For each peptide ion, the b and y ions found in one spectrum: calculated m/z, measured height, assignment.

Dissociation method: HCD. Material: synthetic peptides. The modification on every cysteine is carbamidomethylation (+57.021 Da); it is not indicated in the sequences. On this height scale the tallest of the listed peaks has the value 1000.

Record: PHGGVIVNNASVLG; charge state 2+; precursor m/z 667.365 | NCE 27
<pre>
'189.123' '1000' [y2]
'235.119' '100' [b2]
'288.192' '125' [y3]
'387.716' '50' [b8++]
'444.738' '675' [b9++]
'448.230' '250' [b5]
'480.257' '925' [b10++]
'523.773' '875' [b11++]
'561.314' '425' [b6]
'573.307' '425' [b12++]
'629.849' '250' [b13++]
'660.383' '475' [b7]
'774.426' '250' [b8]
'888.469' '125' [b9]
'959.506' '300' [b10]
'1046.538' '600' [b11]
'1145.606' '850' [b12]
</pre>

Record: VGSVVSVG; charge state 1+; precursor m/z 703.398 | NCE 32
<pre>
'175.108' '160' [y2]
'244.129' '450' [b3]
'262.140' '60' [y3]
'343.198' '1000' [b4]
'361.208' '110' [y4]
'442.266' '140' [b5]
'529.298' '120' [b6]
</pre>

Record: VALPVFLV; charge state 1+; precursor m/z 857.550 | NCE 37
<pre>
'118.086' '20' [y1]
'171.113' '1000' [b2]
'231.170' '410' [y2]
'284.197' '430' [b3]
'378.239' '140' [y3]
'381.250' '370' [b4]
'480.318' '80' [b5]
'574.360' '100' [y5]
'627.386' '60' [b6]
'687.444' '10' [y6]
'758.481' '20' [y7]
</pre>